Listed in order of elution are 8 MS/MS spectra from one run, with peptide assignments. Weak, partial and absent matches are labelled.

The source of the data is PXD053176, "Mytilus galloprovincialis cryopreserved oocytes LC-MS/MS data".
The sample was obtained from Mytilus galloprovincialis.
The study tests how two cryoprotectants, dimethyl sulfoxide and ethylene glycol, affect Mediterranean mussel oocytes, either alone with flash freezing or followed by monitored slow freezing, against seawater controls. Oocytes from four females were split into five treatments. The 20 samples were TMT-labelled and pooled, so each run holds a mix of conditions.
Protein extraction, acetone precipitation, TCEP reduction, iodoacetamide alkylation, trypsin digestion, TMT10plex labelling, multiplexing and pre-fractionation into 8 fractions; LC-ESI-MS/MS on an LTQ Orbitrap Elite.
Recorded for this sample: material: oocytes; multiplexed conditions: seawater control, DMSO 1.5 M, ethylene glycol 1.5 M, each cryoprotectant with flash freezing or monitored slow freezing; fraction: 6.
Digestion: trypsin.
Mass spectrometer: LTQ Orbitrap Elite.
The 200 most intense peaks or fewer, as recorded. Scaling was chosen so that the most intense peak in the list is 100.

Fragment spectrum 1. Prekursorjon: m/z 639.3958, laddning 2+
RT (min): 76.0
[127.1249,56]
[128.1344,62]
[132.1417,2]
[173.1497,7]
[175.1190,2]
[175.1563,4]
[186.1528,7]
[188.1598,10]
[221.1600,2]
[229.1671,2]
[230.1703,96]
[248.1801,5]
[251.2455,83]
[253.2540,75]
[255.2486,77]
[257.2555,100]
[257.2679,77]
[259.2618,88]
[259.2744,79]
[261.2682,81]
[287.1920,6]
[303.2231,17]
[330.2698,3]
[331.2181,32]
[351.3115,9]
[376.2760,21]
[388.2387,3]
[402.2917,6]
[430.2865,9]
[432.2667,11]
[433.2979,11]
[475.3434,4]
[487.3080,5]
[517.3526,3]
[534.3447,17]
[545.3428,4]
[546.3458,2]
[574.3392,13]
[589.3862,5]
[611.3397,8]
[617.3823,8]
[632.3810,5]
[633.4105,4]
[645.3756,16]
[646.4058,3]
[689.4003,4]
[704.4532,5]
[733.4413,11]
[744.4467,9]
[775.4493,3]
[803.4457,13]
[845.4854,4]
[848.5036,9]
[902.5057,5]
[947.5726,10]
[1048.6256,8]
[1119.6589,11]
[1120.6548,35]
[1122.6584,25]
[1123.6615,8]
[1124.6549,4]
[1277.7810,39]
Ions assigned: y1 = 376.2760 | y2 = 433.2979 | y3 = 534.3447 | y4 = 633.4105 | y5 = 704.4532 | y7 = 848.5036 | y8 = 947.5726 | b1 = 331.2181 | b2 = 430.2865 | b3 = 487.3080 | b4 = 574.3392 | b5 = 645.3756 | b6 = 744.4467 | b7 = 845.4854 | a1 = 303.2231 | a2 = 402.2917 | a4 = 546.3458 | a5 = 617.3823 | precursor = 1277.7810 | whole tag = 230.1703 | reporter = 127.1249 | reporter = 128.1344
Likeliest peptide: [TMT6plex]-TVGSAVTGK[TMT6plex]
Match confidence: confident
PTMs: a TMT 6/10/11-plex tag on the N-terminus and a TMT 6/10/11-plex tag on K9 | Error: +1.1 ppm | Explained intensity: 34% | Bonds covered: 8 of 8 | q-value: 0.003 | Source protein: Heme-binding protein 2 (MGAL_10B019554, A0A8B6H6H0)

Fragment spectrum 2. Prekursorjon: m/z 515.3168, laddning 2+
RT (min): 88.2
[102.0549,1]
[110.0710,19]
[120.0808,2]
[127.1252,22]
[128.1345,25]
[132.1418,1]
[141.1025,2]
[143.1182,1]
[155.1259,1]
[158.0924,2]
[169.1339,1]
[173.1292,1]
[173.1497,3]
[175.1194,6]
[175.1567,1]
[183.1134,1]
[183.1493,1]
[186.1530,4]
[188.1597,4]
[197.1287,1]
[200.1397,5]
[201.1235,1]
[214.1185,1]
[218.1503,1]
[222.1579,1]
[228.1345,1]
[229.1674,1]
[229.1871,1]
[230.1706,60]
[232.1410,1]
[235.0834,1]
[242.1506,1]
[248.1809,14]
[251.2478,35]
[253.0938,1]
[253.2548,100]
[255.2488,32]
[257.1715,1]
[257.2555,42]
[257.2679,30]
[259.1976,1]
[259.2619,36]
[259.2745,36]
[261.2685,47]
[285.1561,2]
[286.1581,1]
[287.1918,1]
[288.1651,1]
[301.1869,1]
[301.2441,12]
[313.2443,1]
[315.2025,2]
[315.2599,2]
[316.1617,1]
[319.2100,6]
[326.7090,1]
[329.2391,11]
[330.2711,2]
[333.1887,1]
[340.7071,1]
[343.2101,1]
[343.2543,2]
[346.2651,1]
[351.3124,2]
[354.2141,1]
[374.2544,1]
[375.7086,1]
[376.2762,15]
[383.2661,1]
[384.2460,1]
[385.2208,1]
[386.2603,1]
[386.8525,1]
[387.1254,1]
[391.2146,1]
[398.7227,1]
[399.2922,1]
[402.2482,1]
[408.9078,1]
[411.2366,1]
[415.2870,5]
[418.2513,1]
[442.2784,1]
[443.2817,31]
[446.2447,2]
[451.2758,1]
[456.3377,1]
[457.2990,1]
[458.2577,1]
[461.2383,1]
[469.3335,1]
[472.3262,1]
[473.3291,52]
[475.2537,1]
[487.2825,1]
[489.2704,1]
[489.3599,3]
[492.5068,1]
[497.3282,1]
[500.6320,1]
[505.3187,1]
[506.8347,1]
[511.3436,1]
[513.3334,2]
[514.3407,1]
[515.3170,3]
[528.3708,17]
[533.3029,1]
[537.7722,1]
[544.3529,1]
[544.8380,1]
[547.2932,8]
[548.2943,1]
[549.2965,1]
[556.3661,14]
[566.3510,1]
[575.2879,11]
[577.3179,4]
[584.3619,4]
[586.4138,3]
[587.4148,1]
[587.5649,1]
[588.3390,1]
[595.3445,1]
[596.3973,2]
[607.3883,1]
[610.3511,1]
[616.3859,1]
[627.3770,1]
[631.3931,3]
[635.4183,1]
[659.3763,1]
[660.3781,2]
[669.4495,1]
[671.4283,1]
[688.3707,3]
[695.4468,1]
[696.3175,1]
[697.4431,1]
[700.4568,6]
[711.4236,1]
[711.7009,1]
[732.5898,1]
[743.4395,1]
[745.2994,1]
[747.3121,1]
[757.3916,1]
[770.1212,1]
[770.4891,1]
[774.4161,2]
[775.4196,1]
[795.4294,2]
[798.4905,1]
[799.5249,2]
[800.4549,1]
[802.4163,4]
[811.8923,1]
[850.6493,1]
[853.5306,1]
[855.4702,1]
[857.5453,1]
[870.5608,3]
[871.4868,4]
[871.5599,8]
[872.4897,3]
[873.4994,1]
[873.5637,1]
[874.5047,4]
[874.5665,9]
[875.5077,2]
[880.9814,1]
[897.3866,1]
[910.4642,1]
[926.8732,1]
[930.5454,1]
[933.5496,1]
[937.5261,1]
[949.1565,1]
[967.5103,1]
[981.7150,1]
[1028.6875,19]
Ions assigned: y1 = 175.1194 | y2 = 232.1410 | y3 = 333.1887 | y5 = 533.3029 | y7 = 743.4395 | b1 = 287.1918 | b2 = 384.2460 | b3 = 497.3282 | b4 = 584.3619 | b5 = 697.4431 | b6 = 798.4905 | y1-NH3 = 158.0924 | y3-NH3 = 316.1617 | b4-H2O = 566.3510 | a1 = 259.1976 | a3 = 469.3335 | a4 = 556.3661 | a5 = 669.4495 | precursor^2 = 515.3170 | whole tag = 230.1706 | reporter = 127.1252 | reporter = 128.1345
Likeliest peptide: [TMT6plex]-GPLSITGR
Match confidence: fairly confident
PTMs: a TMT 6/10/11-plex tag on the N-terminus | Error: +0.9 ppm | Explained intensity: 16% | Bonds covered: 7 of 7 | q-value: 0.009 | Source protein: Superoxide dismutase copper/zinc binding domain-containing protein (MGAL_10B058627, A0A8B6GG59)

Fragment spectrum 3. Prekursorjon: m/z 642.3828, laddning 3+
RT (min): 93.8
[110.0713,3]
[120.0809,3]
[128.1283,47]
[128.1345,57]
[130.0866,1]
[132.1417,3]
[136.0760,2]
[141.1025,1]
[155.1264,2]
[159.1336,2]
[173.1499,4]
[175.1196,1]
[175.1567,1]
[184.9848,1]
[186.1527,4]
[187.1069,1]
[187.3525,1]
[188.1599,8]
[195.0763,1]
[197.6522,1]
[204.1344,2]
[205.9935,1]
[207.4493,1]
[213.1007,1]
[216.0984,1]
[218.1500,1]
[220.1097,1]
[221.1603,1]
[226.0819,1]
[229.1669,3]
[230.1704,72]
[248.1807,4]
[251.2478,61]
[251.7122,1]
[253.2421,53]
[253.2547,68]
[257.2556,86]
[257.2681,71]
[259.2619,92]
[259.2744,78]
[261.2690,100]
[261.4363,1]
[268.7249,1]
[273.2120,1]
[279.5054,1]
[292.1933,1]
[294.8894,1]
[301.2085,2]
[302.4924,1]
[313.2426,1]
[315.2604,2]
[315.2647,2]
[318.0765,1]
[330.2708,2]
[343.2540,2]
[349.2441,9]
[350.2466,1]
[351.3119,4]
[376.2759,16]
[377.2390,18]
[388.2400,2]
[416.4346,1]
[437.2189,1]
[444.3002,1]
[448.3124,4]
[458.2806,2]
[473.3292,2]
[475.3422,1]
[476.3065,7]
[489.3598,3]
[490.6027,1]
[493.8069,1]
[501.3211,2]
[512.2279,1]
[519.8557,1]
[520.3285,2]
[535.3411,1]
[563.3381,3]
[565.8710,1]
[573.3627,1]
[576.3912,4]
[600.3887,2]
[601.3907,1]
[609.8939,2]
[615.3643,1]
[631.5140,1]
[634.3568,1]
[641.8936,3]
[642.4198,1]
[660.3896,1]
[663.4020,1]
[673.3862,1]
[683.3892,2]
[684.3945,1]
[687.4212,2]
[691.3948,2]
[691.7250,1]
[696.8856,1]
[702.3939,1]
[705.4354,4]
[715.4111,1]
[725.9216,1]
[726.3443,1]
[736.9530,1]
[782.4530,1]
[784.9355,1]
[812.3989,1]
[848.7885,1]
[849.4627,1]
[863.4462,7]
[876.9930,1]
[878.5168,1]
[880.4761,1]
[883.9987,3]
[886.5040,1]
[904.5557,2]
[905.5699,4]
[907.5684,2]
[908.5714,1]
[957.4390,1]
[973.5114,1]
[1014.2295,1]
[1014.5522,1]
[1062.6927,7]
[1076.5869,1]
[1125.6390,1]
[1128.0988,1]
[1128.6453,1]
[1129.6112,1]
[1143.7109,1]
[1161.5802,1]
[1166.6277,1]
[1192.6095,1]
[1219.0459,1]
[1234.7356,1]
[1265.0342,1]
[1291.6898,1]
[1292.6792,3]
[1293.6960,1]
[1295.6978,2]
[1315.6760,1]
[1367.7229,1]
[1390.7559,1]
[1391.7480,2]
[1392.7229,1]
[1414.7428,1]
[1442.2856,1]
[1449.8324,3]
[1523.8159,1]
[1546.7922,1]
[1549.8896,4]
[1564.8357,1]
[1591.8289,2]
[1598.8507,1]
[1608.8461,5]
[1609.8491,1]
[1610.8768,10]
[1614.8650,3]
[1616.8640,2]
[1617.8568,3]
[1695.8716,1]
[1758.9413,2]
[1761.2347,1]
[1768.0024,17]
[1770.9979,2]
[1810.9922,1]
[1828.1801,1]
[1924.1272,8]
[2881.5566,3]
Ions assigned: y1 = 376.2759 | y2 = 489.3598 | y3 = 576.3912 | y4 = 705.4354 | y5 = 1062.6927 | y7 = 1234.7356 | y9 = 1449.8324 | b1 = 377.2390 | b2 = 476.3065 | b3 = 563.3381 | b4 = 691.3948 | b6 = 863.4462 | y4-H2O = 687.4212 | b4-H2O = 673.3862 | a1 = 349.2441 | a2 = 448.3124 | a3 = 535.3411 | a4 = 663.4020 | immonium F = 120.0809 | whole tag = 230.1704 | reporter = 128.1283 | reporter = 128.1345 | a1 13C = 350.2466
Likeliest peptide: [TMT6plex]-FVSQGDK[TMT6plex]ESLK[TMT6plex]
Match confidence: fairly confident
PTMs: a TMT 6/10/11-plex tag on the N-terminus, a TMT 6/10/11-plex tag on K7 and a TMT 6/10/11-plex tag on K11 | Error: +1.4 ppm | Explained intensity: 24% | Bonds covered: 9 of 10 | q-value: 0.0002 | Source protein: Alpha-mannosidase (MGAL_10B082216, A0A8B6DBK2)

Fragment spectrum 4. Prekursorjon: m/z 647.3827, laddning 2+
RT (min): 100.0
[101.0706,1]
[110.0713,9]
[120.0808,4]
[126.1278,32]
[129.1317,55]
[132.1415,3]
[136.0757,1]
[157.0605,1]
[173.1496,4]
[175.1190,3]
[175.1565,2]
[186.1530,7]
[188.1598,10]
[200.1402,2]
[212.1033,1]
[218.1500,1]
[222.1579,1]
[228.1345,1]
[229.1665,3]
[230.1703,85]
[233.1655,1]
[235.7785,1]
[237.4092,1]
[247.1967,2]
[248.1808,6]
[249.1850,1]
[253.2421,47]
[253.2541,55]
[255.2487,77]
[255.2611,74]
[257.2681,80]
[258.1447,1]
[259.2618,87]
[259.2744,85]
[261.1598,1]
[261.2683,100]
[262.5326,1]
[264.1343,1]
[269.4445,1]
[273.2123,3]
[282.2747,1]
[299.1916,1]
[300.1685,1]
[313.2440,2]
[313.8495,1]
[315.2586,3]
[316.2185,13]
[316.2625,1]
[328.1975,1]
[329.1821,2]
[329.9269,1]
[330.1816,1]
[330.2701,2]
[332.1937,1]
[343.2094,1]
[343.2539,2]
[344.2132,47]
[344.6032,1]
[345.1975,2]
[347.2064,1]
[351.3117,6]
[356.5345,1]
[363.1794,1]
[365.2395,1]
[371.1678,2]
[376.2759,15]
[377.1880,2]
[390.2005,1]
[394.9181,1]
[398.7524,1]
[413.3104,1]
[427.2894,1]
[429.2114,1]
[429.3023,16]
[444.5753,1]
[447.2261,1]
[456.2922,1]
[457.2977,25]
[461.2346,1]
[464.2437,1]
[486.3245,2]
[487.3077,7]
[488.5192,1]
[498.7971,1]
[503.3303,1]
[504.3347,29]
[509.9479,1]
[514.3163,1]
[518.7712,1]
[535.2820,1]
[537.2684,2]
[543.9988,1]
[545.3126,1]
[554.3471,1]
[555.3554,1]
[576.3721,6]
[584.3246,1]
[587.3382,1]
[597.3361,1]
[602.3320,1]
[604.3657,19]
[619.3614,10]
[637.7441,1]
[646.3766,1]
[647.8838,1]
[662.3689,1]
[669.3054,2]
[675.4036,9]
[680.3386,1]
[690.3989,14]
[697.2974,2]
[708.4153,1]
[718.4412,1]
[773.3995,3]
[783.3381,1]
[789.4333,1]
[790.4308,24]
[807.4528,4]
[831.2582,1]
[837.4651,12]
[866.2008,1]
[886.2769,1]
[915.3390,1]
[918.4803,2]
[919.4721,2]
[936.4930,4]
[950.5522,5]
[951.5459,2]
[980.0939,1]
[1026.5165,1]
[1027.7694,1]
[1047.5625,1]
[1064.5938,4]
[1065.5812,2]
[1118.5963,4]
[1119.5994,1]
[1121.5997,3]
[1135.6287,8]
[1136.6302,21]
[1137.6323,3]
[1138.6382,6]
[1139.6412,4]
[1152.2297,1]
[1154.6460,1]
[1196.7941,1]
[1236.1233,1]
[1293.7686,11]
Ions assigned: y1 = 376.2759 | y2 = 504.3347 | y3 = 619.3614 | y4 = 690.3989 | y5 = 837.4651 | y6 = 950.5522 | b1 = 344.2132 | b2 = 457.2977 | b3 = 604.3657 | b4 = 675.4036 | b5 = 790.4308 | b6 = 918.4803 | y2-H2O = 486.3245 | y2-NH3 = 487.3077 | y3-NH3 = 602.3320 | b3-NH3 = 587.3382 | b5-NH3 = 773.3995 | a1 = 316.2185 | a2 = 429.3023 | a3 = 576.3721 | int LFAD = 447.2261 | immonium Q = 101.0706 | immonium F = 120.0808 | whole tag = 230.1703 | reporter = 126.1278 | reporter = 129.1317
Likeliest peptide: [TMT6plex]-NLFADQK[TMT6plex]
Match confidence: confident
PTMs: a TMT 6/10/11-plex tag on the N-terminus and a TMT 6/10/11-plex tag on K7 | Error: +1.1 ppm | Explained intensity: 34% | Bonds covered: 6 of 6 | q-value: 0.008 | Source protein: Leucine-rich PPR motif-containing protein, mitochondrial (MGAL_10B060224, A0A8B6CJW3)

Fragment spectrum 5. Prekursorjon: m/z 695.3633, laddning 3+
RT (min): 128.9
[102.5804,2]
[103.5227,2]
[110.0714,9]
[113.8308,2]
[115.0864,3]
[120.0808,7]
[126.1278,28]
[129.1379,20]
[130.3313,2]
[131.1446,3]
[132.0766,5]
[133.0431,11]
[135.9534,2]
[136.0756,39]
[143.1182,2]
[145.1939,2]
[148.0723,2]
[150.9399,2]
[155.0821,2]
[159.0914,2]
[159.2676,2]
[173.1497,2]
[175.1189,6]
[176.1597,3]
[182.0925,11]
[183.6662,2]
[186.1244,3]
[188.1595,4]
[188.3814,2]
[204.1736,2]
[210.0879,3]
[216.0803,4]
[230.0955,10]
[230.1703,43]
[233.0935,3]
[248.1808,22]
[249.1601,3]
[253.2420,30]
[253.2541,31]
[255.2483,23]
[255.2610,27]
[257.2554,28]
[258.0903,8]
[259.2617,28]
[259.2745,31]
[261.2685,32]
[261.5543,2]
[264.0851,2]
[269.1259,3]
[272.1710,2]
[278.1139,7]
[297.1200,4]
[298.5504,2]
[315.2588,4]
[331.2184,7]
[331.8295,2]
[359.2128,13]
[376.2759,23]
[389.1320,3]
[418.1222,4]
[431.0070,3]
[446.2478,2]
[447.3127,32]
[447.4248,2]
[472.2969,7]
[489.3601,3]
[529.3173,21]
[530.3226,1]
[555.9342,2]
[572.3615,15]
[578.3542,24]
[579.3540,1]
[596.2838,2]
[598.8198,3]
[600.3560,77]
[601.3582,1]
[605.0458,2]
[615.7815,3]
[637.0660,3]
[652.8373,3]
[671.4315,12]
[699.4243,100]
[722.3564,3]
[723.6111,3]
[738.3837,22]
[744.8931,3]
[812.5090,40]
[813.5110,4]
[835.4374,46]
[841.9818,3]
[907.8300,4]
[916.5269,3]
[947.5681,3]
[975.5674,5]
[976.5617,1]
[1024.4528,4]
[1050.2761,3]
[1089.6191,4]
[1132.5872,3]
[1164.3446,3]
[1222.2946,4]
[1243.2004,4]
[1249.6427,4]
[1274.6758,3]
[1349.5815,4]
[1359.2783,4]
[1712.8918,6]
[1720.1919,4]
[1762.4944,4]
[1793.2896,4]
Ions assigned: y1 = 376.2759 | y2 = 447.3127 | y3 = 578.3542 | y4 = 738.3837 | y5 = 835.4374 | b1 = 359.2128 | b2 = 472.2969 | b3 = 529.3173 | b4 = 600.3560 | b5 = 699.4243 | b6 = 812.5090 | b7 = 975.5674 | b8 = 1089.6191 | b9 = 1249.6427 | a1 = 331.2184 | a4 = 572.3615 | a5 = 671.4315 | int C[Carbamidomethyl]P-CO = 230.0955 | int C[Carbamidomethyl]P = 258.0903 | int YN = 278.1139 | int PC[Carbamidomethyl]M = 389.1320 | int C[Carbamidomethyl]PC[Carbamidomethyl] = 418.1222 | immonium C(cam) = 133.0431 | immonium Y = 136.0756 | whole tag = 230.1703 | reporter = 126.1278 | reporter = 129.1379 | reporter = 131.1446 | b3 13C = 530.3226 | y3 13C = 579.3540 | b4 13C = 601.3582 | b6 13C = 813.5110
Likeliest peptide: [TMT6plex]-ELGAVIYNC[Carbamidomethyl]PC[Carbamidomethyl]MAK[TMT6plex]
Match confidence: confident
PTMs: a TMT 6/10/11-plex tag on the N-terminus, carbamidomethylation on C9, carbamidomethylation on C11 and a TMT 6/10/11-plex tag on K14 | Error: +0.5 ppm | Explained intensity: 58% | Bonds covered: 13 of 13 | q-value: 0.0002

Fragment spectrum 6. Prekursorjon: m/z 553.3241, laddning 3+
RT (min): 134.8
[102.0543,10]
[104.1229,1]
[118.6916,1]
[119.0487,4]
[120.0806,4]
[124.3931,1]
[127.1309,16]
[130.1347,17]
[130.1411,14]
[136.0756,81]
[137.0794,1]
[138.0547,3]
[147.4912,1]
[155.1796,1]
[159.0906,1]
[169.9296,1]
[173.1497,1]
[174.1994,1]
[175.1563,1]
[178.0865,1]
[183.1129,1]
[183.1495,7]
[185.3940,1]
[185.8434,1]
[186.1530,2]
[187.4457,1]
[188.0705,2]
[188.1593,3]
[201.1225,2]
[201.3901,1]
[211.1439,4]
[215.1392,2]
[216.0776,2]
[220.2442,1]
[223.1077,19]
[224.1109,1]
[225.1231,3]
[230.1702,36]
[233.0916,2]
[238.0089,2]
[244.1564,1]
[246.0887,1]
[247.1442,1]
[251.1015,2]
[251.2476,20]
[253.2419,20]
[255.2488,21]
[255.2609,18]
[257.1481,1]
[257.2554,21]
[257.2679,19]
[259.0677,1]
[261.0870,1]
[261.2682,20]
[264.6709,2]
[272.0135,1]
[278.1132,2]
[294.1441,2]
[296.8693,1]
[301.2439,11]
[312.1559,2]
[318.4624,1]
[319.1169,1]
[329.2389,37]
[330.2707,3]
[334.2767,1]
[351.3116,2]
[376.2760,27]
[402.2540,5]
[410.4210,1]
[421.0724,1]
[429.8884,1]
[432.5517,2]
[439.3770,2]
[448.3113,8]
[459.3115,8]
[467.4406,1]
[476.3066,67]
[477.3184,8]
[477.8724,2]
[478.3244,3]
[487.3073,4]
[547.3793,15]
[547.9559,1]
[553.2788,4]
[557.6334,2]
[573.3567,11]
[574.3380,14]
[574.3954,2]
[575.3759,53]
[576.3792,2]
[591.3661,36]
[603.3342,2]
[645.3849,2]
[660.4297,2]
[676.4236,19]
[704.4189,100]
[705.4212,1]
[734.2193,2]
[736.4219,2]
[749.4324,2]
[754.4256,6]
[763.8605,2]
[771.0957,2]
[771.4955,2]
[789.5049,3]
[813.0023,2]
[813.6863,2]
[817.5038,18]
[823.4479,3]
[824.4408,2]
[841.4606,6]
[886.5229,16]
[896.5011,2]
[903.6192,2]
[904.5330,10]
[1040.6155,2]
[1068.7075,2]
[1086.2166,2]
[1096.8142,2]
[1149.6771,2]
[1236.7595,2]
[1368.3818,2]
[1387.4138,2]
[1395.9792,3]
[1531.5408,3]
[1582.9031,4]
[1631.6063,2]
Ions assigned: y1 = 376.2760 | y2 = 477.3184 | y3 = 591.3661 | y4 = 754.4256 | y5 = 841.4606 | b1 = 329.2389 | b2 = 476.3066 | b3 = 575.3759 | b4 = 704.4189 | b5 = 817.5038 | b6 = 904.5330 | y2-H2O = 459.3115 | y3-H2O = 573.3567 | y3-NH3 = 574.3380 | y4-H2O = 736.4219 | y5-H2O = 823.4479 | y5-NH3 = 824.4408 | b6-H2O = 886.5229 | a1 = 301.2439 | a2 = 448.3113 | a3 = 547.3793 | a4 = 676.4236 | a5 = 789.5049 | int LS-H2O = 183.1129 | int LS = 201.1225 | int SY-CO = 223.1077 | int SY-H2O = 233.0916 | int FV = 247.1442 | int SY = 251.1015 | int YN = 278.1132 | immonium E = 102.0543 | immonium F = 120.0806 | immonium Y = 136.0756 | whole tag = 230.1702 | reporter = 127.1309 | reporter = 130.1347 | reporter = 130.1411 | immonium Y 13C = 137.0794 | int SY-CO 13C = 224.1109 | y2 13C = 478.3244 | b3 13C = 576.3792 | b4 13C = 705.4212
Likeliest peptide: [TMT6plex]-VFVELSYNTK[TMT6plex]
Match confidence: confident
PTMs: a TMT 6/10/11-plex tag on the N-terminus and a TMT 6/10/11-plex tag on K10 | Error: +0.7 ppm | Explained intensity: 70% | Bonds covered: 9 of 9 | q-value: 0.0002

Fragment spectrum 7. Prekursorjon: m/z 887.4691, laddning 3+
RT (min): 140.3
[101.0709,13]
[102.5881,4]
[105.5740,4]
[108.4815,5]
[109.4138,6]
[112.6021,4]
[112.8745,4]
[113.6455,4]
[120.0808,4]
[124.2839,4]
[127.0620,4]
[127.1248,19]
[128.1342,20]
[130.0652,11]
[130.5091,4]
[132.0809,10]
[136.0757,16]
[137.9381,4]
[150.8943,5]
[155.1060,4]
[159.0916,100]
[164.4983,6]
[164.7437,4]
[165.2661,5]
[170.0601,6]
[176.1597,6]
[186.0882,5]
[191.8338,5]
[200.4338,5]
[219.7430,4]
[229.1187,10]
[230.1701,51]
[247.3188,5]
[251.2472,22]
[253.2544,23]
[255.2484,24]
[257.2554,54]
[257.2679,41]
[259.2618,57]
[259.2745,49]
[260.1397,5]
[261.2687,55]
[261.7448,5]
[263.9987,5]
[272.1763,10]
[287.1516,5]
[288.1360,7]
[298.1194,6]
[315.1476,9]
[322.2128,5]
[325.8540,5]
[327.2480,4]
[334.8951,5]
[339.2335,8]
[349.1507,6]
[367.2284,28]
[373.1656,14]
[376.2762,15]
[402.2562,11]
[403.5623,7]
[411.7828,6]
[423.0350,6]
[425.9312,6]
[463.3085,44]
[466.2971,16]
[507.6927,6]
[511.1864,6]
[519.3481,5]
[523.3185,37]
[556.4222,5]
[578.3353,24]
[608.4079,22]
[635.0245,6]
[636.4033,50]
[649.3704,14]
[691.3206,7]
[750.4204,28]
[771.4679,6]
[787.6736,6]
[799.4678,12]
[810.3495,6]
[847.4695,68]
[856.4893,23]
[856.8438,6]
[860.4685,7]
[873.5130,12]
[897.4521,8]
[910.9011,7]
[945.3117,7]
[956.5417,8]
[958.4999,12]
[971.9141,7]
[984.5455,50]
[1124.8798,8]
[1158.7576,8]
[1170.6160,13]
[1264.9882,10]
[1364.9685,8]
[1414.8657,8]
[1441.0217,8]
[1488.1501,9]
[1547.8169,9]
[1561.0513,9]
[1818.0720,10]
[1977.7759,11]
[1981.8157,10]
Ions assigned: y1 = 376.2762 | y2 = 463.3085 | y3 = 578.3353 | y4 = 649.3704 | y5 = 750.4204 | y6 = 847.4695 | b1 = 367.2284 | b2 = 466.2971 | b3 = 523.3185 | b4 = 636.4033 | b5 = 799.4678 | b6 = 856.4893 | b7 = 984.5455 | b8 = 1170.6160 | y7-NH3 = 958.4999 | a1 = 339.2335 | a4 = 608.4079 | a5 = 771.4679 | int YGQ = 349.1507 | immonium Q = 101.0709 | immonium Y = 136.0757 | immonium W = 159.0916 | whole tag = 230.1701 | reporter = 127.1248 | reporter = 128.1342
Likeliest peptide: [TMT6plex]-HVGIYGQWIDTWQPTADSK[TMT6plex]
Match confidence: confident
PTMs: a TMT 6/10/11-plex tag on the N-terminus and a TMT 6/10/11-plex tag on K19 | Error: +2.0 ppm | Explained intensity: 46% | Bonds covered: 14 of 18 | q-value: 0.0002

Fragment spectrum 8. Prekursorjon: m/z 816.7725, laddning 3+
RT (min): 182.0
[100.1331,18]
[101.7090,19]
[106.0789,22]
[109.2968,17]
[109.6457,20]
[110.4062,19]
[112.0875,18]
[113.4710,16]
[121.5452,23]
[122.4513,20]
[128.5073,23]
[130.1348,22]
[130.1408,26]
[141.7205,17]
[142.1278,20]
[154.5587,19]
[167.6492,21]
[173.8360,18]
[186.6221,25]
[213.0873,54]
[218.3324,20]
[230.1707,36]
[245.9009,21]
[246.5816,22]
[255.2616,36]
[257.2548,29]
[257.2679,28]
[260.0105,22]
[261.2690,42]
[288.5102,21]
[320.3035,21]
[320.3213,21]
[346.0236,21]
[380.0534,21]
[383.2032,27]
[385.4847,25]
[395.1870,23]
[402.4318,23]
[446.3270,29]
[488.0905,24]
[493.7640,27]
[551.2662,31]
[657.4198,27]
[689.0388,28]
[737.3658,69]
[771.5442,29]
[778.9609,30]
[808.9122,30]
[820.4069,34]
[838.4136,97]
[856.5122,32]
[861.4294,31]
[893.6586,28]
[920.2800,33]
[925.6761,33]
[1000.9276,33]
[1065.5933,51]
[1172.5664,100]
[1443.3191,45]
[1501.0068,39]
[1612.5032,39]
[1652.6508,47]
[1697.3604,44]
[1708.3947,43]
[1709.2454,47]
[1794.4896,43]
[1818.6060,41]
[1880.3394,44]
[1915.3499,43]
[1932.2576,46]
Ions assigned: y9 = 861.4294 | y12 = 1172.5664 | b5 = 737.3658 | b6 = 838.4136 | y4-NH3 = 383.2032 | b6-H2O = 820.4069 | immonium R-NH3 = 112.0875 | whole tag = 230.1707 | reporter = 130.1348 | reporter = 130.1408
Likeliest peptide: [TMT6plex]-SDFTGTLIVIPDVATMASPGAR
Match confidence: tentative